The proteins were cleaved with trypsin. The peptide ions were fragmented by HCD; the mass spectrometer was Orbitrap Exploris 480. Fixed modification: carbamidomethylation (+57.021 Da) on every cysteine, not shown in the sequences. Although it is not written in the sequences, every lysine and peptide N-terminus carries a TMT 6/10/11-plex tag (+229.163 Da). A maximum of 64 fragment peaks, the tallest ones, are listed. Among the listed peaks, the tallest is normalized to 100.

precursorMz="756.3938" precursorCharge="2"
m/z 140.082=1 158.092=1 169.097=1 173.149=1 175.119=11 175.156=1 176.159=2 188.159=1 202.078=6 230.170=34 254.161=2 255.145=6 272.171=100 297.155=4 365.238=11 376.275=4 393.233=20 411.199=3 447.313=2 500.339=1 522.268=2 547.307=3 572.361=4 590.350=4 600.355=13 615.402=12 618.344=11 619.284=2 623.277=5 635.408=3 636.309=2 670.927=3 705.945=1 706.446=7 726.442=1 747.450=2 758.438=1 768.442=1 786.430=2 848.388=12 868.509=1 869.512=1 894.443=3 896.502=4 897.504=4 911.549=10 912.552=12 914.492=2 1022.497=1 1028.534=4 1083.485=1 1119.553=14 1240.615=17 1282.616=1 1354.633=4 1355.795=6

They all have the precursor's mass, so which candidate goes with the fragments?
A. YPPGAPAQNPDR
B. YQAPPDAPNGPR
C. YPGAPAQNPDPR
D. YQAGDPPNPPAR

Answer: C (YPGAPAQNPDPR). Matching the b and y ions to the spectrum gives 4 for A, 6 for B, 12 for C and 3 for D.

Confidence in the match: 99%
Interpreted peaks:
272.171	y2
230.170	intact tag
393.233	b1
1240.615	b10
1119.553	y11
365.238	a1
618.344	b4
175.119	y1
255.145	y2-NH3
623.277	int. PAQNPD
590.350	a4
1028.534	b8
297.155	int. PAQ
547.307	b3
411.199	int. PAQN
894.443	y8
254.161	y2-H2O
914.492	b7
786.430	b6
522.268	int. PGAPAQ
1022.497	y10
758.438	a6
169.097	int. AP
158.092	y1-NH3